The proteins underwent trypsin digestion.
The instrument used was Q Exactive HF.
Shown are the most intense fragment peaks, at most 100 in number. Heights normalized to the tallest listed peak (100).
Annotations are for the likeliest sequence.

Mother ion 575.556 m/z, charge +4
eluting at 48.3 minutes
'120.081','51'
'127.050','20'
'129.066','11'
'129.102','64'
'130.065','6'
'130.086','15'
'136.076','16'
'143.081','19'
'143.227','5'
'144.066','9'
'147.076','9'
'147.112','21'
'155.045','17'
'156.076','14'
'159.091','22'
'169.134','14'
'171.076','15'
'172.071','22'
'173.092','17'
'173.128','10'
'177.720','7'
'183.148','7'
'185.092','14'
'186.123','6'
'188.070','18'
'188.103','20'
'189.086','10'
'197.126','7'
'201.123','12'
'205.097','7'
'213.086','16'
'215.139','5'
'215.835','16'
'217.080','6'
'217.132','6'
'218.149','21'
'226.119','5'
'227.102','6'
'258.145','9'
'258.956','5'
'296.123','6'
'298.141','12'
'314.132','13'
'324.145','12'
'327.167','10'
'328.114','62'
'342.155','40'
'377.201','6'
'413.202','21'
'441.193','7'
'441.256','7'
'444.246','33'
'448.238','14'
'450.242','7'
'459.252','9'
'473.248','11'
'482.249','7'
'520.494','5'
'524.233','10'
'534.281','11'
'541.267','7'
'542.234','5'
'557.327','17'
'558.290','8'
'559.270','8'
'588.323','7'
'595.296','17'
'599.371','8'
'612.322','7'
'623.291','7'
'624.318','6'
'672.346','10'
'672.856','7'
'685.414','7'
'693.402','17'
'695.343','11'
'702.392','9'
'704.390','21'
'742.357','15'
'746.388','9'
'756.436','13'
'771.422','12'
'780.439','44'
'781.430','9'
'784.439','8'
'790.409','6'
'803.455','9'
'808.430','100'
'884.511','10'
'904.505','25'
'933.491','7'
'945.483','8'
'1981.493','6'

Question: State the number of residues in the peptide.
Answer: 21 amino acid residues.

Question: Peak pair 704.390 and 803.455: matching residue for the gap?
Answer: The two peaks differ by 99.065; this matches valine (V), residue mass 99.068.

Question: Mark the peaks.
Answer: 129.10 is y1-H2O, 328.11 is PDD internal, 120.08 is imm(F), 444.25 is y8-NH3++, 904.51 is y8, 172.07 is b2, 704.39 is y6, 147.11 is y1, 595.30 is b6-NH3, 155.05 is b2-NH3, 130.09 is y1-NH3, 742.36 is b7-NH3, 448.24 is y4, 524.23 is PVPDD internal, 803.46 is y7, 258.15 is y2-H2O, 558.29 is y5-H2O, 559.27 is y5-NH3, 612.32 is b6, 441.19 is PDDI internal, 672.86 is y12++, 441.26 is ANVR internal, 624.32 is y11++, 130.07 is y2-NH3++, 377.20 is y3

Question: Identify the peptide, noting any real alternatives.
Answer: GNANVRFPVPDDITVKQATEK - high, 99%